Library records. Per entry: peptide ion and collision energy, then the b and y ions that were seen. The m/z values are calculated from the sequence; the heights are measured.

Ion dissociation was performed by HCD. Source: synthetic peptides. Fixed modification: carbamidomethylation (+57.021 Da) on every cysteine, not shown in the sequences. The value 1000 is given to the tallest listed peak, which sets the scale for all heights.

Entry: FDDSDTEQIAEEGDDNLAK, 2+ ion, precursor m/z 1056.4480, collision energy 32
147.1128   70 y1
218.1499   150 y2
263.1026   180 b2
331.2340   70 y3
378.1296   190 b3
445.2769   230 y4
465.1616   70 b4
560.3038   170 y5
580.1885   160 b5
675.3308   70 y6
681.2362   90 b6
732.3522   370 y7
810.2788   130 b7
861.3948   300 y8
938.3374   120 b8
990.4374   310 y9
1051.4215   70 b9
1061.4746   1000 y10
1174.5586   340 y11
1302.6172   120 y12
1431.6598   110 y13
1532.7075   70 y14
1647.7344   40 y15

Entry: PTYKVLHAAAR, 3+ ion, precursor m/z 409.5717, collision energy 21
199.1077   190 b2
263.1483   180 y5^2+
317.1932   130 y3
319.6903   30 y6^2+
351.7129   30 b6^2+
369.2245   60 y7^2+
388.2303   450 y4
420.2423   270 b7^2+
433.2720   180 y8^2+
455.7609   80 b8^2+
490.2660   90 b4
491.2794   20 b9^2+
514.8036   890 y9^2+
525.2892   180 y5
565.3275   1000 y10^2+
589.3344   20 b5
638.3733   160 y6
702.4185   20 b6
737.4417   150 y7

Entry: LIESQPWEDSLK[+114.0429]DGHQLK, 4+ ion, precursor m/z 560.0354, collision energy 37
147.1128   710 y1
227.1754   880 b2
233.1258   200 y6^3+
260.1969   390 y2
356.2180   400 b3
388.2554   340 y3
443.2500   320 b4
470.2540   170 y7^2+
525.3143   260 y4
526.7960   210 y8^2+
556.2776   140 y13^3+
570.3120   250 y9^2+
571.3086   360 b5
582.3358   890 y5
627.8255   170 y10^2+
692.3468   230 y11^2+
697.3628   1000 y6
785.3864   250 y12^2+
833.9128   220 y13^2+
939.5007   610 y7
1052.5847   170 y8
1139.6167   250 y9
1254.6437   280 y10
1383.6863   210 y11

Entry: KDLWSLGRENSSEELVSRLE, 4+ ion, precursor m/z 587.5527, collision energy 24
148.0604   170 y1
261.1445   40 y2
302.1767   140 y5^2+
358.7187   70 y6^2+
417.2456   60 y3
423.2400   20 y7^2+
501.5793   10 b13^3+
504.2776   610 y4
543.2925   10 b4
544.5935   70 b14^3+
582.2882   70 b15^3+
600.3120   20 b10^2+
603.3461   620 y5
630.3246   20 b5
643.8280   90 b11^2+
644.3217   90 b17^3+
687.3441   140 b12^2+
696.3554   90 b18^3+
716.4301   140 y6
734.0500   60 b19^3+
751.8654   360 b13^2+
774.3867   20 y13^2+
802.8973   20 y14^2+
816.3867   1000 b14^2+
845.4727   60 y7
859.4394   20 y15^2+
872.9286   420 b15^2+
922.4629   20 b16^2+

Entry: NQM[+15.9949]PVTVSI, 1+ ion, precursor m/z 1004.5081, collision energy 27
243.1088   640 b2
390.1442   1000 b3
586.2654   420 b5
615.3712   930 y6
687.3130   180 b6
762.4066   180 y7
786.3815   380 b7
873.4135   230 b8

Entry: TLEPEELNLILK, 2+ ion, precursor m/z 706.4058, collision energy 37
147.1128   184 y1
215.1390   1000 b2
260.1969   290 y2
344.1816   79 b3
373.2809   132 y3
441.2344   53 b4
486.3650   105 y4
534.8186   158 y9^2+
600.4079   158 y5
713.4920   158 y6
842.5346   158 y7
971.5771   132 y8
1068.6299   290 y9
1197.6725   26 y10